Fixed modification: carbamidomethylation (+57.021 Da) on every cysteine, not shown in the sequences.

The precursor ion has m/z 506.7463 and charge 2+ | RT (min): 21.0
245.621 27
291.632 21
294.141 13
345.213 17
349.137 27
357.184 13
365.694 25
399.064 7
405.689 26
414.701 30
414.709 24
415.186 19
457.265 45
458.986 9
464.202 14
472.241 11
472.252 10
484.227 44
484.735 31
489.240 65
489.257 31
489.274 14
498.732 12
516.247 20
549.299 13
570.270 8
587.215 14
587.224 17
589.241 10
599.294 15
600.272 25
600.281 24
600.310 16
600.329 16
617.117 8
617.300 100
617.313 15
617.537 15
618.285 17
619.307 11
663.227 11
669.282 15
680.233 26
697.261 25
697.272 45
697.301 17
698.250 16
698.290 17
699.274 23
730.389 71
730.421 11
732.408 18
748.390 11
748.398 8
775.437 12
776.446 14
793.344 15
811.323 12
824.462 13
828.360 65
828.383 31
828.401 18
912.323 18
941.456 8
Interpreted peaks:
587.215 → y5
828.360 → y7
941.456 → y8
489.240 → y5-H3PO4
617.300 → y6-H3PO4
697.272 → y6-H2O
698.250 → y6-NH3
349.137 → y6-H2O(2+)
730.389 → y7-H3PO4
811.323 → y7-NH3
365.694 → y7-H3PO4(2+)
Top hit: ALLQSS[Phospho]ASR
Conf.: 0.45
Close rivals: ALLQSSAS[Phospho]R (0.35); ALLQS[Phospho]SASR (0.15)
Protein match: Proliferation-associated protein 2G4 (PA2G4, Q9UQ80)
Protein's organism: Homo sapiens
Neutral mass: 1011.478 Da

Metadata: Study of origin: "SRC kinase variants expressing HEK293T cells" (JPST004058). Sample source (organism): Homo sapiens. Sample conditions: strain: HEK293T; material: cell lysate; extract: TiO2 phosphopeptide enrichment. Peptides were generated by digestion with trypsin.